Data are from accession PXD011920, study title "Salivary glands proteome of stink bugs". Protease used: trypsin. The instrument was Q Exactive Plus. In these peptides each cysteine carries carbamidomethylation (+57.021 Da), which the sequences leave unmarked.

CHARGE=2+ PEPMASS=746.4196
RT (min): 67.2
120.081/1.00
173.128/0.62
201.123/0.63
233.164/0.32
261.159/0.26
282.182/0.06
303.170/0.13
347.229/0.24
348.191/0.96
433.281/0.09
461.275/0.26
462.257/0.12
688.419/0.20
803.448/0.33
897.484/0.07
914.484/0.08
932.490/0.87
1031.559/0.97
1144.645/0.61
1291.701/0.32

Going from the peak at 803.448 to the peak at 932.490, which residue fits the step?
They sit 129.042 apart, and that matches glutamate (E) (residue mass 129.043).

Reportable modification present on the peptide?
No modification to report.

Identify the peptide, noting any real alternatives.
  SLFLVEDLIDSIK (prob. 99%)

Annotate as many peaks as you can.
imm. F (120.081) | a2+ (173.128) | b2+ (201.123) | int. LF-CO (233.164) | int. LF (261.159) | y3+ (347.229) | b3+ (348.191) | a4+ (433.281) | b4+ (461.275) | y4+ (462.257) | y6+ (688.419) | y7+ (803.448) | y8-H2O+ (914.484) | y8+ (932.490) | y9+ (1031.559) | y10+ (1144.645) | y11+ (1291.701)

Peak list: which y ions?
y3, y4, y6, y7, y8, y9, y10 and y11.

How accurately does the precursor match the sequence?
The calculated m/z comes out at 746.4189, for an error of +1.0 ppm.

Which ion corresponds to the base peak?
The ion imm. F gives the peak at m/z 120.081; it corresponds to the immonium ion of phenylalanine.